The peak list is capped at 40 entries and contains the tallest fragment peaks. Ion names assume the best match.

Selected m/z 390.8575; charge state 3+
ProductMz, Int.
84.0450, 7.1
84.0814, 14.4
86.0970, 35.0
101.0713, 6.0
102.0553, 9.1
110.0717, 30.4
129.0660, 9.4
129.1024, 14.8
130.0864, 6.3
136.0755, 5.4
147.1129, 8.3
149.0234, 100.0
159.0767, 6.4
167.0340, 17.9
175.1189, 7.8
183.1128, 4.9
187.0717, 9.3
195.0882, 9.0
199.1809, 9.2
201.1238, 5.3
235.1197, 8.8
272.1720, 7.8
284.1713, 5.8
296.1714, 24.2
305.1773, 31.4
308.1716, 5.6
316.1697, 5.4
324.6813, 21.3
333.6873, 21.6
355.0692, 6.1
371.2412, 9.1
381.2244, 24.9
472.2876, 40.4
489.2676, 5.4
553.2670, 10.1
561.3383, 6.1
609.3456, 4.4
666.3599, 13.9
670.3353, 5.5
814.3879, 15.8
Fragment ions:
mz,ion
147.1129,y1
284.1713,y2
381.2244,y3
670.3353,y6
814.3879,y8
129.0660,b2
129.1024,y1-H2O
130.0864,y1-NH3
101.0713,a2
84.0450,E-H2O immonium
84.0814,K-NH3 immonium
102.0553,E immonium
110.0717,H immonium
Best hit: AGEVGSSAMPHK [99%]
Chemical formula: C48H79N15O17S
Explained intensity: 27%
Backbone bonds with an ion: 6 of 11
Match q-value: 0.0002
Protein: Adenylosuccinate lyase (purB, D8DZV1)
Organism: Segatella baroniae
Precursor neutral mass: 1169.551 Da

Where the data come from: Species of origin: Segatella baroniae B14. Protein extraction, SDS-PAGE, in-gel tryptic digest, STAGE tips; nano-LC (C18, 110 min gradient) on Q Exactive HF-X, label-free quantification with MaxQuant. Experimental condition: strain: B14; material: cells; medium: M2-B. Proteins were cut into peptides with trypsin. Fragmentation was carried out by HCD.